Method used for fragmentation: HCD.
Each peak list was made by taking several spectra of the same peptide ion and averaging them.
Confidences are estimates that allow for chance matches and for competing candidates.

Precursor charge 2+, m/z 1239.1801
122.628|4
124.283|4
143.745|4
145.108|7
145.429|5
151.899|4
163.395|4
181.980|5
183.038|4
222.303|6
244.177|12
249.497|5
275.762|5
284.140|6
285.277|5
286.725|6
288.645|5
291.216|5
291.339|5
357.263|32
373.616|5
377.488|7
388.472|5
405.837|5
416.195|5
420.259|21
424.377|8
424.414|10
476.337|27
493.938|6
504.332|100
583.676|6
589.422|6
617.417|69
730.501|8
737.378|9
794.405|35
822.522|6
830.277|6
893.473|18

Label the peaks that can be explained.
145.108 = cleaved tag, 244.177 = b1, 284.140 = int. PW, 291.216 = y1, 357.263 = b2, 420.259 = y2, 476.337 = a3, 504.332 = b3, 589.422 = a4, 617.417 = b4, 730.501 = b5, 737.378 = y5, 794.405 = y6, 893.473 = y7

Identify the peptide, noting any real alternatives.
(itraq4)-VLFLLPWENNTLVGTTDEK(itraq4)
Confidence: secure